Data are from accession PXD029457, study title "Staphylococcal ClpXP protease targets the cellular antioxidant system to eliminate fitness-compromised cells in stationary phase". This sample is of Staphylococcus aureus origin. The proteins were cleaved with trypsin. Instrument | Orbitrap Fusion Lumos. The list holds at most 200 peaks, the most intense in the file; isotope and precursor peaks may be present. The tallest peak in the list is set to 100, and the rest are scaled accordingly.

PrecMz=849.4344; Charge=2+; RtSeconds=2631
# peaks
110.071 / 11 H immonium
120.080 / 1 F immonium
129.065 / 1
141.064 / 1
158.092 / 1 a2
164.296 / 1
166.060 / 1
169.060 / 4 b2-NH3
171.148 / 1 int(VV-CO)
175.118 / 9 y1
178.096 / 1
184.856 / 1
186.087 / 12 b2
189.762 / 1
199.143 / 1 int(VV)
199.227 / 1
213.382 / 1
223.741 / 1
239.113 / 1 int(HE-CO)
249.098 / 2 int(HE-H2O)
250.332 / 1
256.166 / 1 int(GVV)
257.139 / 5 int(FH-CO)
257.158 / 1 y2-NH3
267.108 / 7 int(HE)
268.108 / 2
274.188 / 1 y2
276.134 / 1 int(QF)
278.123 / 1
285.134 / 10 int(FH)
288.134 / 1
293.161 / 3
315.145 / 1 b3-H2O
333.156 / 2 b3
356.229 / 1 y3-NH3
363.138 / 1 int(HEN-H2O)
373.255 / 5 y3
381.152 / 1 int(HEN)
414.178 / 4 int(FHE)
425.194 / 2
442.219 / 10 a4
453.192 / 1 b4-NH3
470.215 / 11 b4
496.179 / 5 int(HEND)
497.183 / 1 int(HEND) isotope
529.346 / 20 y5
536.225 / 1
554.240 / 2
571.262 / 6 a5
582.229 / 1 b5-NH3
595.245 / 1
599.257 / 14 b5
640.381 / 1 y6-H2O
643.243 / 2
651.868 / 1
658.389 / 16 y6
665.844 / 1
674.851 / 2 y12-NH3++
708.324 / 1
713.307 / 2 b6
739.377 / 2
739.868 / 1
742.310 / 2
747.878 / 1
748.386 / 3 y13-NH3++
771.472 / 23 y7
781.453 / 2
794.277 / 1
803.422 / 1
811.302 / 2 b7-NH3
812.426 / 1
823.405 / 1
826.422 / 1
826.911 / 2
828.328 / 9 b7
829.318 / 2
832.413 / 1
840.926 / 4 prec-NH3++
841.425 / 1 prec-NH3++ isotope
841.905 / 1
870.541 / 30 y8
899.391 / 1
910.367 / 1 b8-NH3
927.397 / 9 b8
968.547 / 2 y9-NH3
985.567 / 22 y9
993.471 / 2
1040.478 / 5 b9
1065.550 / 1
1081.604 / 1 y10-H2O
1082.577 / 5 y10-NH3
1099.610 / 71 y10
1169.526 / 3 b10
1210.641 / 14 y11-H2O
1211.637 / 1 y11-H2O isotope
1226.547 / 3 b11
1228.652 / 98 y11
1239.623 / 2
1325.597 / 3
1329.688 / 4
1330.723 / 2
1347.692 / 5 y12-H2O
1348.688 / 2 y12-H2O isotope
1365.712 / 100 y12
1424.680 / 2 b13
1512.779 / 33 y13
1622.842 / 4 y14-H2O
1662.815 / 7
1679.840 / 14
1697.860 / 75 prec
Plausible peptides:
1. GQFHENDVIEGVVVR (firm, 99%)
Elemental formula: C74H116N22O24
Theoretical neutral mass: 1696.8533 Da
Error: +0.6 ppm
Explained intensity: 90%
Bond coverage: 13 of 14
Protein: Small ribosomal subunit protein bS1 (rpsA, Q99U14)
Location: 274-288
Precursor neutral mass: 1696.854 Da
Order not fixed by the main ion series: G1-Q2